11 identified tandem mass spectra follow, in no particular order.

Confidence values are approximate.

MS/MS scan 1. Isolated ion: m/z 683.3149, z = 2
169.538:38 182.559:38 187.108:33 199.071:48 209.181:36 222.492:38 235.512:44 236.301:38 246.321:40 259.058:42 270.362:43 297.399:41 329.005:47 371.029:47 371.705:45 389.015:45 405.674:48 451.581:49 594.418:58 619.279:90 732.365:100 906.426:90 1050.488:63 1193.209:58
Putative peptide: ESVGSSSLGNEGSR - 90%
Elemental formula: C52H88N18O25 | Mass error: -1.1 ppm
Ions assigned:
mz,ion
199.071,b2-H2O+
619.279,y6+
732.365,y7+
906.426,y9+
1050.488,y11+

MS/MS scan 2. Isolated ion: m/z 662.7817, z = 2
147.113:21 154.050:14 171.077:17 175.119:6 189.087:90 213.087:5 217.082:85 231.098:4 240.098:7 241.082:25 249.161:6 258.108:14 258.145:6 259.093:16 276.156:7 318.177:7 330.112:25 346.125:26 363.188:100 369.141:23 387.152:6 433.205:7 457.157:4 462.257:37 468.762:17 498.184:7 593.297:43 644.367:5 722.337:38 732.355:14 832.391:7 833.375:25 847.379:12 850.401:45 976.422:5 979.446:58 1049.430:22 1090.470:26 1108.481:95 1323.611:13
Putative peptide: SEEEQEMVSEK - 99%
Elemental formula: C52H85N13O25S | Mass error: -0.9 ppm
Ions assigned:
mz,ion
147.113,y1+
189.087,a2+
217.082,b2+
231.098,int(EE-CO)
240.098,int(EQ-H2O)
241.082,int(EE-H2O)
258.108,int(EQ)
258.145,y2-H2O+
259.093,int(EE)
276.156,y2+
346.125,b3+
363.188,y3+
369.141,int(EEQ-H2O)
387.152,int(EEQ)
457.157,b4-H2O+
462.257,y4+
593.297,y5+
722.337,y6+
832.391,y7-H2O+
833.375,y7-NH3+
850.401,y7+
979.446,y8+
1090.470,y9-H2O+
1108.481,y9+

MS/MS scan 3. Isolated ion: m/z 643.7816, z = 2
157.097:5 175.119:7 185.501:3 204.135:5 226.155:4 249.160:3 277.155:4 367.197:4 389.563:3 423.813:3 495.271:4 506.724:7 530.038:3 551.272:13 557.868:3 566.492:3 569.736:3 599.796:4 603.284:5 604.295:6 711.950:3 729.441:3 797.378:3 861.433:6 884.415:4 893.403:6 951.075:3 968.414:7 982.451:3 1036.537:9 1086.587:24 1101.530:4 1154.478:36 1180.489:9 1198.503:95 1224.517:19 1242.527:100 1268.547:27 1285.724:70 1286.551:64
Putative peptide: GTEDM[Oxidation]EQLYGK - 90%
Elemental formula: C53H83N13O22S | Mass error: -0.8 ppm
Ions assigned:
mz,ion
204.135,y2+
367.197,y3+
884.415,y7+
1286.551,parent+

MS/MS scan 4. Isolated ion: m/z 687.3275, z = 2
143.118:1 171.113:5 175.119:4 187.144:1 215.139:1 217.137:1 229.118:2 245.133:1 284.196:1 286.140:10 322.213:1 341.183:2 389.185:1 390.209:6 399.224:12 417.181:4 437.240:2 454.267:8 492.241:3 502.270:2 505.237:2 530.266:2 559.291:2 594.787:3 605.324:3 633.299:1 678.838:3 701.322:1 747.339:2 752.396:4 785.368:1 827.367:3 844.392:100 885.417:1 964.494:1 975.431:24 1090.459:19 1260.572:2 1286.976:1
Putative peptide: LGLDMPNQDQSR - 99%
Elemental formula: C55H92N18O21S | Mass error: -0.0 ppm
Ions assigned:
mz,ion
143.118,a2+
171.113,b2+
175.119,y1+
229.118,int(LD)
284.196,b3+
286.140,int(GLD)
390.209,y3+
399.224,b4+
417.181,int(GLDM)
502.270,a5+
505.237,y4+
530.266,b5+
633.299,y5+
747.339,y6+
827.367,y7-NH3+
844.392,y7+
975.431,y8+
1090.459,y9+
1260.572,y11+

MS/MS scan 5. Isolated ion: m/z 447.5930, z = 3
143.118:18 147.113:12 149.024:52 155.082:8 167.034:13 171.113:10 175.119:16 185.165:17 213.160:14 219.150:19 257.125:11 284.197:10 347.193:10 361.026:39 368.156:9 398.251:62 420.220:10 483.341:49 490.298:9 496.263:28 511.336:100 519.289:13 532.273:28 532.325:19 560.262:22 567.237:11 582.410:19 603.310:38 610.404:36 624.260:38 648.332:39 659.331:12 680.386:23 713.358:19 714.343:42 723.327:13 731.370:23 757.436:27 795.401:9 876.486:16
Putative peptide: RLQLVQAGQAEK - 99%
Elemental formula: C57H101N19O18 | Mass error: -0.0 ppm
Ions assigned:
mz,ion
147.113,y1+
257.125,int(QAG)
347.193,y3+
398.251,b3+
483.341,a4+
511.336,b4+
532.273,y5+
582.410,a5+
603.310,y6+
610.404,b5+
713.358,y7-H2O+
714.343,y7-NH3+
731.370,y7+

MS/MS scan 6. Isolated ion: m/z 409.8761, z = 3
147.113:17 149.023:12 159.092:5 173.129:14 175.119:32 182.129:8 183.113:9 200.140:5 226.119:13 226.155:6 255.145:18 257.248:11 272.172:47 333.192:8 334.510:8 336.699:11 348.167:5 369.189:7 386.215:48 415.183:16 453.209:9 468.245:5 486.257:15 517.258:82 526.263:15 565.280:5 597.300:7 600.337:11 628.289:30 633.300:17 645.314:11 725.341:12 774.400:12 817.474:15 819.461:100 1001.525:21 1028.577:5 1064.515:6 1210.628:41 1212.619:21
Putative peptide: VKEEPQMNPR - 99%
Elemental formula: C51H86N16O17S | Mass error: -1.0 ppm
Ions assigned:
mz,ion
175.119,y1+
226.119,int(PQ)
255.145,y2-NH3+
272.172,y2+
369.189,y3-NH3+
386.215,y3+
468.245,b4-H2O+
486.257,b4+
517.258,y4+
628.289,y5-NH3+
645.314,y5+
725.341,y6-NH3+

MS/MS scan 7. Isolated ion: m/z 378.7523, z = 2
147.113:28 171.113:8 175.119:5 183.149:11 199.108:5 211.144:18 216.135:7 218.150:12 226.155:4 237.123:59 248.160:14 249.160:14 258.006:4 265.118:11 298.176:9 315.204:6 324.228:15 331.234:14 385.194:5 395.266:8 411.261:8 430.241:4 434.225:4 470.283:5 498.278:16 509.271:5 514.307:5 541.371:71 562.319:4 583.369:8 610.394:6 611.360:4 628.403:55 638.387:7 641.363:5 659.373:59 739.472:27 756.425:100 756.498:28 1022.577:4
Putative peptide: KSPLLAK - 99%
Elemental formula: C35H65N9O9 | Mass error: -0.6 ppm
Ions assigned:
mz,ion
147.113,y1+
199.108,b2-NH3+
216.135,b2+
218.150,y2+
298.176,int(SPL)
324.228,int(PLL)
331.234,y3+
395.266,int(PLLA)
411.261,int(SPLL)
541.371,y5+
610.394,b6+
628.403,y6+
756.498,parent+

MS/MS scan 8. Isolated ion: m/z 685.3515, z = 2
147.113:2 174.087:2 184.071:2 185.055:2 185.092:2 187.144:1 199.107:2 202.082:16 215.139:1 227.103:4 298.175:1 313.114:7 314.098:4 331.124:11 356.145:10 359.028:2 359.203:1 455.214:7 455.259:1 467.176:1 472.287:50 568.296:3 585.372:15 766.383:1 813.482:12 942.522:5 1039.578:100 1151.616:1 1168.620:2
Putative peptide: GSGEPQPDLQLTK - 90%
Elemental formula: C58H96N16O22 | Mass error: -0.0 ppm
Ions assigned:
mz,ion
147.113,y1+
174.087,a3+
184.071,b3-H2O+
187.144,int(LT-CO)
199.107,int(EP-CO)
202.082,b3+
215.139,int(LT)
227.103,int(EP)
313.114,b4-H2O+
331.124,b4+
942.522,y8+
1039.578,y9+
1168.620,y10+

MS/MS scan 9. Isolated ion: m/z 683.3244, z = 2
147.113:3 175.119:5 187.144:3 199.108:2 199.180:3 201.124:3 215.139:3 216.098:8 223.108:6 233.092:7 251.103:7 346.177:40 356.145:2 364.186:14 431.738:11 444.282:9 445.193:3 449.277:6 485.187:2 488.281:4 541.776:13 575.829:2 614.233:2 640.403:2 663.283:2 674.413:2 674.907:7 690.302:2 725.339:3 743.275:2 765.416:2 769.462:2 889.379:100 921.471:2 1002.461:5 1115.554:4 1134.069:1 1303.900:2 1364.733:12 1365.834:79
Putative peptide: YSLIPEEEEEK - 99%
Elemental formula: C60H92N12O24 | Mass error: -0.4 ppm
Ions assigned:
mz,ion
147.113,y1+
201.124,int(SL)
223.108,a2+
233.092,b2-H2O+
251.103,b2+
346.177,b3-H2O+
356.145,int(PEE)
364.186,b3+
445.193,y7++
485.187,int(PEEE)
614.233,int(PEEEE)
663.283,y5+
743.275,int(PEEEEE)
889.379,y7+
1002.461,y8+
1115.554,y9+

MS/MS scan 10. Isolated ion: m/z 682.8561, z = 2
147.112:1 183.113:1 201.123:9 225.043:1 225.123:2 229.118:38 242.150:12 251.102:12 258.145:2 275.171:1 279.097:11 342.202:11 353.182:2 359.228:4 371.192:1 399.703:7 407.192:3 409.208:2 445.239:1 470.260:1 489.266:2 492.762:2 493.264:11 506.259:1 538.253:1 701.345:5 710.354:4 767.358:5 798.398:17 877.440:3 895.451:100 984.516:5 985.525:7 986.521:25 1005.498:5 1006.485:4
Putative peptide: VELQPPPDVENK - 99%
Elemental formula: C60H97N15O21 | Mass error: -0.5 ppm
Ions assigned:
mz,ion
147.112,y1+
201.123,a2+
229.118,b2+
242.150,int(LQ)
342.202,b3+
353.182,int(ELQ-H2O)
371.192,int(ELQ)
399.703,y7++
407.192,int(PPPD)
409.208,int(PPDV)
470.260,b4+
489.266,y4+
506.259,int(PPPDV)
538.253,int(PPDVE)
701.345,y6+
798.398,y7+
877.440,y8-H2O+
895.451,y8+
1005.498,y9-H2O+
1006.485,y9-NH3+

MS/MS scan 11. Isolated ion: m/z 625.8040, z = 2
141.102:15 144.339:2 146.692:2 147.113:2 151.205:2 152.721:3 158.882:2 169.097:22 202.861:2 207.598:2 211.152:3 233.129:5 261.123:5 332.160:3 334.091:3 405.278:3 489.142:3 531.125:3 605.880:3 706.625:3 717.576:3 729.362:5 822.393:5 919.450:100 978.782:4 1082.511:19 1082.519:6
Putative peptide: APYPNTAQSSSK - 90%
Elemental formula: C53H83N15O20 | Mass error: -0.3 ppm
Ions assigned:
mz,ion
141.102,a2+
147.113,y1+
169.097,b2+
233.129,int(PY-CO)
261.123,int(PY)
332.160,b3+
822.393,y8+
919.450,y9+
1082.511,y10+

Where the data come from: The sample was taken from Mus musculus. The peptides result from digestion with trypsin. Measured on Q Exactive HF. Fragments with a clear isotope pattern were recalculated as singly charged ions.